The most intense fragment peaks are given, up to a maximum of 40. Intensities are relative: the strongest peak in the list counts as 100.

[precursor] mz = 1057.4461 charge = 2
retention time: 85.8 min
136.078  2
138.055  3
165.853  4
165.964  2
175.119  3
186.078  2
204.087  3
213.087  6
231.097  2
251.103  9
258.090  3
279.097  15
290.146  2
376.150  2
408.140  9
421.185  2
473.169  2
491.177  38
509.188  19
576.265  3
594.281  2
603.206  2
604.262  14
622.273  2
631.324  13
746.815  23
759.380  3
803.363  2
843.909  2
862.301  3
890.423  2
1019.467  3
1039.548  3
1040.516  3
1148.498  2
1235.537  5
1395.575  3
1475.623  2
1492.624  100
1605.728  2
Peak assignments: 136.078 is imm(Y), 175.119 is y1, 213.087 is int(ET-H2O), 231.097 is int(ET), 251.103 is a2, 258.090 is int(PC[+57.0215]), 279.097 is b2, 290.146 is y2, 408.140 is b3, 421.185 is y3, 491.177 is b4-H2O, 509.188 is b4, 594.281 is a5, 603.206 is int(PC[+57.0215]SEE), 604.262 is b5-H2O, 622.273 is b5, 631.324 is y5, 746.815 is y12(2+), 759.380 is y6, 803.363 is y13(2+), 890.423 is y7, 1019.467 is y8, 1148.498 is y9, 1235.537 is y10, 1395.575 is y11, 1492.624 is y12
Top candidate: DYETIPC[+57.0215]SEEMQPLMDR
Chance of being right: 0.99
Molecular formula: C87H136N22O33S3 | Calculated mass: 2112.8802 Da | Share of listed intensity explained: 89% | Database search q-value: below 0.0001 | Stretches of unproven order: D1-Y2, P13-L14

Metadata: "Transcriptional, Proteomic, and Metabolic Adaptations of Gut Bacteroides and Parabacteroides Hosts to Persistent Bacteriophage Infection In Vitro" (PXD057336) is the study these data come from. Digestion enzyme: trypsin. Instrument used: Orbitrap Exploris 480. Fragmentation used: HCD.